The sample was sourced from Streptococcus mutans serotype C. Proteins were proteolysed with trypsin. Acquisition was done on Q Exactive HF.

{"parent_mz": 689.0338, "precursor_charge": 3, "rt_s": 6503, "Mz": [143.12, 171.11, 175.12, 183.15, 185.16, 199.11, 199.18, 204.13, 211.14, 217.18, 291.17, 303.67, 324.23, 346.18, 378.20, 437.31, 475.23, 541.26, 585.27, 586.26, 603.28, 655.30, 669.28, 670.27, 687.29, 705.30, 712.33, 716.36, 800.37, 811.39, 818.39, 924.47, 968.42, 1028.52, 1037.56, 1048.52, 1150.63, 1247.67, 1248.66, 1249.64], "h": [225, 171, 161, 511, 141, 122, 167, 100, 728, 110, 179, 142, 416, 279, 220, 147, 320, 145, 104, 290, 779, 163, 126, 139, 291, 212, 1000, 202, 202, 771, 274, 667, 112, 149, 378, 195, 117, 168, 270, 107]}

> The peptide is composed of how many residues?
Its length is 20 residues.

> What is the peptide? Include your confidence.
QSSDSSLIPLIIVGNYSSGK
Assignment confidence: 0.99
Next best: none in contention

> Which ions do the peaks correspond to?
183.15 = int IP-CO, 204.13 = y2, 211.14 = int IP, 291.17 = y3, 324.23 = int LIP, 378.20 = y4, 437.31 = int LIPL, 541.26 = y5, 655.30 = y6, 687.29 = b7-H2O, 705.30 = b7, 712.33 = y7, 800.37 = b8-H2O, 811.39 = y8, 818.39 = b8, 924.47 = y9, 1028.52 = b10, 1037.56 = y10
Likely also present: GIYPTSANFSTDLHSLGQFIQEGNR (4+), giving 171.11 = b2, 175.12 = y1, 346.18 = y3, 475.23 = y4, 603.28 = y5, 716.36 = y6, 1048.52 = y9